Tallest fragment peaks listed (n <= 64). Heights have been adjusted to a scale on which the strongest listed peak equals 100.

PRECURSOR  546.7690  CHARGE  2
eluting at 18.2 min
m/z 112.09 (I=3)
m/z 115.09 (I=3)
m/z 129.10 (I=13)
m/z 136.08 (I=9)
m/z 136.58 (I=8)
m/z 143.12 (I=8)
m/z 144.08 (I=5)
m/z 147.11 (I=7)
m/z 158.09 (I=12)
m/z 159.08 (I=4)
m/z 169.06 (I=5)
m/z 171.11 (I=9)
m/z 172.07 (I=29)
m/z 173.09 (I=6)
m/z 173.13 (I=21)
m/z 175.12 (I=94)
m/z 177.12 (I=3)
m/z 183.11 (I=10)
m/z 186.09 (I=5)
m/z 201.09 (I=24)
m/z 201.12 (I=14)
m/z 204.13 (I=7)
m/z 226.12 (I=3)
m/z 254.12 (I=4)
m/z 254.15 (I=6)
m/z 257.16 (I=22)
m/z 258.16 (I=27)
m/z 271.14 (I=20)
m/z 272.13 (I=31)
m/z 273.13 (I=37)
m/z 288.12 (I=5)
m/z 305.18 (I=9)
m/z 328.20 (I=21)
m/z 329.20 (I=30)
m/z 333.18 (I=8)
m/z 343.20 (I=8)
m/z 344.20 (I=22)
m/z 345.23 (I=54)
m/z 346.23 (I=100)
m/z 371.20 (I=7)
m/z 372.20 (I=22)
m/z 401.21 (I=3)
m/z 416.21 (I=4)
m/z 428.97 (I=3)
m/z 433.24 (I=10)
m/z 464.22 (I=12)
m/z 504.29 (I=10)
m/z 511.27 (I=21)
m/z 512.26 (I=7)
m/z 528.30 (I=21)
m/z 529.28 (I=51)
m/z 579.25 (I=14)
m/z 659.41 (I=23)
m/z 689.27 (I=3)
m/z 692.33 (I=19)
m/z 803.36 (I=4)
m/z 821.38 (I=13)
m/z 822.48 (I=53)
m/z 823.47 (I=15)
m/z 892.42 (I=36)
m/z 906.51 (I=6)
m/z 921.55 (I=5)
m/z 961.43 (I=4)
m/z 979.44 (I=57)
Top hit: ISAELDMEGK (99%)
Modifications: none
Formula: C45H77N11O18S
Mass error: +6.0 ppm
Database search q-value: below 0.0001
Species: Acididesulfobacillus acetoxydans
Measured neutral mass: 1091.523 Da
Stretches of unproven order: none
Interpreted peaks:
129.10	y1-18
147.11	y1
173.13	a2
183.11	b2-18
201.12	b2
204.13	y2
254.15	b3-18
288.12	int. SAE
333.18	y3
401.21	b4
464.22	y4
579.25	y5
692.33	y6
803.36	y7-18
821.38	y7
892.42	y8
961.43	y9-18
979.44	y9

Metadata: Sample source (organism): Acididesulfobacillus acetoxydans. Sample details: strain: DSM 29876; material: cells; medium: anoxic basal medium with glycerol and yeast extract; time: mid-exponential phase; treatment: nitrate as electron acceptor (20 mM nitrate). The digest was prepared with trypsin. Instrument: Orbitrap Exploris 480, HCD.